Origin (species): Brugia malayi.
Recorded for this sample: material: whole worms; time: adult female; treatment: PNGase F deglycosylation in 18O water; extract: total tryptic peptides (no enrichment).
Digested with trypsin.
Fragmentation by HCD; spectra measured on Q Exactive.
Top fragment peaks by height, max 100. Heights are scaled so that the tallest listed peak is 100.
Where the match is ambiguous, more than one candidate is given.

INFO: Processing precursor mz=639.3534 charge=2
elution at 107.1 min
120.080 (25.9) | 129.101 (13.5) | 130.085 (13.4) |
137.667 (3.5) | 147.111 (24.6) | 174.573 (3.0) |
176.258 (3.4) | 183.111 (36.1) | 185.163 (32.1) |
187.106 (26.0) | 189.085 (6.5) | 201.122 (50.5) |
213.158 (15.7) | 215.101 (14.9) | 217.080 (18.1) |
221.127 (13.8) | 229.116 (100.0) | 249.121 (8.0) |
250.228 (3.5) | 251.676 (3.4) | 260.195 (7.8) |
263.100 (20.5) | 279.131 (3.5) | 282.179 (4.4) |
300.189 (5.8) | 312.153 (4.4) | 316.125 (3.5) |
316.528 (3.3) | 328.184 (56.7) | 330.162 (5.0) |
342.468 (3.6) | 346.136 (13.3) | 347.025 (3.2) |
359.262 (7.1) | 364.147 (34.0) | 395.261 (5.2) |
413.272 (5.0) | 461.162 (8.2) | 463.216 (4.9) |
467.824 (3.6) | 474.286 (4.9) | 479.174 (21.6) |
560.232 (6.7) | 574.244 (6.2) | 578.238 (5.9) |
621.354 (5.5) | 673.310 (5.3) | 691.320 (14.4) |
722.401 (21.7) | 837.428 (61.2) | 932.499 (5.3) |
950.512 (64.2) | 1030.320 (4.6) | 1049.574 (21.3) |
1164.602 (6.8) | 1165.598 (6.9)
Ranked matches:
1. LDVLDTFDVIK: 99%
Modified residues: none
Molecular formula: C59H96N12O19
Monoisotopic mass: 1276.6915 Da
Precursor mass error: +0.6 ppm
Explained intensity: 84%
Bonds covered: 10 of 10
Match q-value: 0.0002
Observed mass: 1276.692 Da
Explained peaks:
imm(F)	120.080
y1-H2O	129.101
y1-NH3	130.085
y1	147.111
internal VL-CO	185.163
internal DV-CO	187.106
internal DT-CO	189.085
a2	201.122
internal VL	213.158
internal DV	215.101
internal DT	217.080
internal TF-CO	221.127
b2	229.116
internal TF	249.121
y2	260.195
internal FD	263.100
a3	300.189
internal LDT-H2O	312.153
b3	328.184
internal LDT	330.162
internal DTF-H2O	346.136
y3	359.262
internal DTF	364.147
internal TFDV	463.216
y4	474.286
internal DTFD	479.174
y5	621.354
y6	722.401
y7	837.428
y8-H2O	932.499
y8	950.512
y9	1049.574
y10	1164.602
y10 iso1	1165.598